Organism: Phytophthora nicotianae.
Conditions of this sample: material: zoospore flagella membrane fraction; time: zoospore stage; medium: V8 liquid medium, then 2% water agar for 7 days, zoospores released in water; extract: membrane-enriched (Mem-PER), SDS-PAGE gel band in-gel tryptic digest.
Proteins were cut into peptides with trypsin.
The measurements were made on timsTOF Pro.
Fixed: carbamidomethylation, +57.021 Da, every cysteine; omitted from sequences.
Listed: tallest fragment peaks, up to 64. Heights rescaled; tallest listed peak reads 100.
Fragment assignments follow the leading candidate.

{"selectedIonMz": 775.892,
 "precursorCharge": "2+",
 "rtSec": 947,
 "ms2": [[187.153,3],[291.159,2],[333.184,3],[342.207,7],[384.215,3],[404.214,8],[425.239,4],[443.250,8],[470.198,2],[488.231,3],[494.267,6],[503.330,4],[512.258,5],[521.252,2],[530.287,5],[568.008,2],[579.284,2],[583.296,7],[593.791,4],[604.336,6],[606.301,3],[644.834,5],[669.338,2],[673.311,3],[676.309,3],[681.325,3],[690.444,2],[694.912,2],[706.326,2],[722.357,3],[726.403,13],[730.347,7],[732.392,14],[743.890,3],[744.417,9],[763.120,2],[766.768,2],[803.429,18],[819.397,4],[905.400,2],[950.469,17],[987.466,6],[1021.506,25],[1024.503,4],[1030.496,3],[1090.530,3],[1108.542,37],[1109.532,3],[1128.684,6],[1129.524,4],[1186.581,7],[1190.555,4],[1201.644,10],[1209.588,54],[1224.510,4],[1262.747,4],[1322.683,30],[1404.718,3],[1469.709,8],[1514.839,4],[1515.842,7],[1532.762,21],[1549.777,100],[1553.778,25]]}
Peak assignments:
333.184  y3
404.214  y4
604.336  y6
732.392  y7
803.429  y8
950.469  y9
1021.506  y10
1108.542  y11
1209.588  y12
1322.683  y13
342.207  b3
443.250  b4
530.287  b5
819.397  b8
1090.530  y11-18
1404.718  y14-17
425.239  b4-18
730.347  b7-18
1030.496  b10-18
Leading candidate: EVITSAM[Oxidation]AQTVAEGK
Match probability: 99%
Formula: C64H111N17O25S
Share of listed intensity explained: 44%
Backbone bonds with an ion: 10 of 14
Measured neutral mass: 1549.769 Da